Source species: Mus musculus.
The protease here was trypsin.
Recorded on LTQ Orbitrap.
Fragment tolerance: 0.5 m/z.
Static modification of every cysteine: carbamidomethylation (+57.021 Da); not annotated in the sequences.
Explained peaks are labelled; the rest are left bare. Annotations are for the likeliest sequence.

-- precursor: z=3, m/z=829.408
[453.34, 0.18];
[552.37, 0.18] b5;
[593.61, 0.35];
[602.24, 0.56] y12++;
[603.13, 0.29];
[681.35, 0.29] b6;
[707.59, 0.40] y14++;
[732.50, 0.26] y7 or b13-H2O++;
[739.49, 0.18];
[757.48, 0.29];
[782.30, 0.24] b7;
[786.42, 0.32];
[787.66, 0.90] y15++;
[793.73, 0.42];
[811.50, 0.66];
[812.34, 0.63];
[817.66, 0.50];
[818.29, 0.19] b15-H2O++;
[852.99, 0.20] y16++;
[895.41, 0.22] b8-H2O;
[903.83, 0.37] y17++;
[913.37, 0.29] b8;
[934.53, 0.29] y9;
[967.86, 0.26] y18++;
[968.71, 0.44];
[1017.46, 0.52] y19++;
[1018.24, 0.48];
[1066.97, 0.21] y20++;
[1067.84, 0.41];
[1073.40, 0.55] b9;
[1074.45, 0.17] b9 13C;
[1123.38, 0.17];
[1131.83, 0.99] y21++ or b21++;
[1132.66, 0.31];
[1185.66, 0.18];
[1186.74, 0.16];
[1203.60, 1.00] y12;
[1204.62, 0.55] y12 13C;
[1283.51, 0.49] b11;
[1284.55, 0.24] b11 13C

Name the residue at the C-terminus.
The residue is lysine (K).

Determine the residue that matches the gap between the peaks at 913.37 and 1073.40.
Here the gap is 160.03, a match for cysteine (C) with carbamidomethylation with its residue mass of 160.03.

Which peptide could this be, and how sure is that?
SHEVVETMCPLPTATTGNVHTAK[Label:13C(6)], very strong, 99%

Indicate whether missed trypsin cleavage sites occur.
None.